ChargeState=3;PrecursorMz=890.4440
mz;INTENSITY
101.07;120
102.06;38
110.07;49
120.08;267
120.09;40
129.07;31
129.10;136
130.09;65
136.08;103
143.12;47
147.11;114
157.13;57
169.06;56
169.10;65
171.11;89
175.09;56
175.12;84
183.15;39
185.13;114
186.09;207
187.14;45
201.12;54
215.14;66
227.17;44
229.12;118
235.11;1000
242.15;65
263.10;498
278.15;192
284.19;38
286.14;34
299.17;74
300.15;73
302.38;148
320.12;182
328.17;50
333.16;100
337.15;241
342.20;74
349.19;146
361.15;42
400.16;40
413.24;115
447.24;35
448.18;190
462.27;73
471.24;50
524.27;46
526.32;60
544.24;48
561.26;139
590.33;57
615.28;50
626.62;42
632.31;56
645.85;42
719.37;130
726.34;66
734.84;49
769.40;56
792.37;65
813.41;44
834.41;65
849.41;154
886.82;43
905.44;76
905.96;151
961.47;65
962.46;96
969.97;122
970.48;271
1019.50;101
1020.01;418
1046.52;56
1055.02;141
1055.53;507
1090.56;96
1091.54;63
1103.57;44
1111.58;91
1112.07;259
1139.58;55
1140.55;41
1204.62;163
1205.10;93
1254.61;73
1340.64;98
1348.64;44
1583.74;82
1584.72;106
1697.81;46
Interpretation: DFGQLAVELLDQSYKQDEQLAMK [0.99]
Explained intensity: 66% | Cleavages seen: 19 of 22 | Neutral mass: 2668.310 Da
Assigned peaks:
ion	m/z
immonium Q	101.07
immonium E	102.06
immonium F	120.08
y1-H2O	129.10
y1-NH3	130.09
immonium Y	136.08
internal-AV-CO	143.12
y1	147.11
internal-LA-CO	157.13
internal-AV	171.11
internal-LA	185.13
internal-GQ	186.09
internal-VE-CO	201.12
internal-LL	227.17
internal-VE	229.12
a2	235.11
internal-QL	242.15
b2	263.10
y2	278.15
internal-LAV	284.19
internal-GQL	299.17
internal-AVE	300.15
b3	320.12
internal-FGQ	333.16
internal-VEL	342.20
y3	349.19
internal-LAVE	413.24
b4	448.18
y4	462.27
internal-ELLD	471.24
b5-NH3	544.24
b5	561.26
y5	590.33
b6-NH3	615.28
b6	632.31
y6	719.37
y12-NH3++	726.34
y12++	734.84
y13++	792.37
y7	834.41
y15++	905.44
y15++ 13C	905.96
y16-NH3++	961.47
y8	962.46
y16++	969.97
y16++ 13C	970.48
y17++	1019.50
y18-NH3++	1046.52
y18++	1055.02
y9	1090.56
y19++	1111.58
y11	1340.64
y13	1583.74
y13 13C	1584.72

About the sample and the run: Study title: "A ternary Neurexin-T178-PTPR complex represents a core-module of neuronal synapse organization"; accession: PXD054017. Species listed for the study: Mus musculus and Rattus norvegicus. The sample: material: brain membrane fraction; treatment: none (input membranes); method: Q Exactive HF-X, HCD top25. The enzyme used for digestion was trypsin. Fragmentation method: HCD.